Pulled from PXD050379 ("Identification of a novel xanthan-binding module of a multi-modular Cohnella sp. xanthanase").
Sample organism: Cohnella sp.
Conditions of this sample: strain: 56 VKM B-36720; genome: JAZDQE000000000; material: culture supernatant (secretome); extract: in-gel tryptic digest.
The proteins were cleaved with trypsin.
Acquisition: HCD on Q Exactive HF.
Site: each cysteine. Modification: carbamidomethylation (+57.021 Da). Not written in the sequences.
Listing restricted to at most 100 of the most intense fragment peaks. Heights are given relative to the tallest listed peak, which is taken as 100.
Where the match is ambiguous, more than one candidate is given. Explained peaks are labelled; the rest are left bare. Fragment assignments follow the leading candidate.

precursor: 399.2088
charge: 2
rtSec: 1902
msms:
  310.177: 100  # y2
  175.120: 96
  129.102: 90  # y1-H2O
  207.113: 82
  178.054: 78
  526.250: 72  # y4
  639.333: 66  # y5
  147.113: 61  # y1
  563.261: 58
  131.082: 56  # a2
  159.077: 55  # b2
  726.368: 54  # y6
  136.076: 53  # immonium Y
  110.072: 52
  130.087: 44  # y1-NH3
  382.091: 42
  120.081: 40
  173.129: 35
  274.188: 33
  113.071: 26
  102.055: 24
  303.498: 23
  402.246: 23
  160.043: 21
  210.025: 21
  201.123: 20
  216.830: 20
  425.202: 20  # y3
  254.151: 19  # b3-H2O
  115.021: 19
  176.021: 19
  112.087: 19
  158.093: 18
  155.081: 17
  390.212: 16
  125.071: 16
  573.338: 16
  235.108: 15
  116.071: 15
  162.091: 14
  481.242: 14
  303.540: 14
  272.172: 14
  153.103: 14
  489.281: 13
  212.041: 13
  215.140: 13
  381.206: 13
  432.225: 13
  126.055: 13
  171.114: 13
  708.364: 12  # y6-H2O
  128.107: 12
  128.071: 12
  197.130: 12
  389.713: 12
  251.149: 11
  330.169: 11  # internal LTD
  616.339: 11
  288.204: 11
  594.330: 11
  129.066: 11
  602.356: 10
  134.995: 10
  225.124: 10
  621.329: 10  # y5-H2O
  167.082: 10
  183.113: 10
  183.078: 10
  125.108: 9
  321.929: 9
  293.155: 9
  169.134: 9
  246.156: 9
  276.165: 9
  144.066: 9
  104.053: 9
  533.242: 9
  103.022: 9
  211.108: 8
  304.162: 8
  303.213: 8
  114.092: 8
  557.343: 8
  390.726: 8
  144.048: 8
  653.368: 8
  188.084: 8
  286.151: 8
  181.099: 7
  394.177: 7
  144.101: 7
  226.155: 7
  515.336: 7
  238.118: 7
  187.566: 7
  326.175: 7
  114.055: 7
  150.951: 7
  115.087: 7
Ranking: {"ASLTDYK": "very high"}
PTMs: none
Chemical formula: C35H56N8O13
Theoretical neutral mass: 796.3967 Da
Precursor error: +8.0 ppm
Explained intensity: 34%
Cleavages seen: 6 of 6
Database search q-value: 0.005
Measured neutral mass: 796.403 Da